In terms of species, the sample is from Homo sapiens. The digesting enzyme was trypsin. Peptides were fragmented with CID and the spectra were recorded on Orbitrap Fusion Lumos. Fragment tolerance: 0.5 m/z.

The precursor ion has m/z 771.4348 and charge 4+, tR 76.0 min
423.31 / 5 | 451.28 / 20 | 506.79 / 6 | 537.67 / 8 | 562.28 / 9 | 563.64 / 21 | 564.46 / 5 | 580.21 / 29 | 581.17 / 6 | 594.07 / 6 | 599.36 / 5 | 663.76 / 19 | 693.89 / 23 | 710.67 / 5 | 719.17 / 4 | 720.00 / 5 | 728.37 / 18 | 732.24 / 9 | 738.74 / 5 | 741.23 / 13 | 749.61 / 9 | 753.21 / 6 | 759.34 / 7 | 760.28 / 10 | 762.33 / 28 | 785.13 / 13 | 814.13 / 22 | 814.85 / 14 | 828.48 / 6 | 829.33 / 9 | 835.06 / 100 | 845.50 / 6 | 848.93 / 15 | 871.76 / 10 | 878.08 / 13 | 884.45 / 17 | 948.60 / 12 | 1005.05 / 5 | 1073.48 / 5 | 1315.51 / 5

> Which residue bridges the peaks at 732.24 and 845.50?
The gap is 113.26, which matches leucine or isoleucine (L/I), residue mass 113.08.

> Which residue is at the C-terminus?
Lysine (K).

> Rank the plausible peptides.
[+304.2071]-DLAQINDLQAQLEEANK[+304.2071]EK[+304.2071] [99%]

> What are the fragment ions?
451.28 = y1 +K[+304.2071], 580.21 = y2 +E, 506.79 = y3(2+) +K[+304.2071], 599.36 = y5(2+) +AN, 663.76 = y6(2+) +E, 728.37 = y7(2+) +E, 785.13 = y8(2+) +L, 848.93 = y9(2+) +Q, 884.45 = y10(2+) +A, 948.60 = y11(2+) +Q, 1005.05 = y12(2+) +L, 732.24 = b4, 845.50 = b5 +I, 537.67 = b7(2+) +ND, 1315.51 = b9 +LQ, 693.89 = b10(2+) +A, 814.85 = b12(2+) +QL, 835.06 = b17(3+), 562.28 = y2-18, 828.48 = b5-17, 581.17 = y2 M+1

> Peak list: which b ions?
b4, b5, b7, b9, b10, b12 and b17.

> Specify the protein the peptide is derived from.
Unconventional myosin-XVIIIa (MYO18A, Q92614), residues 1772 to 1790.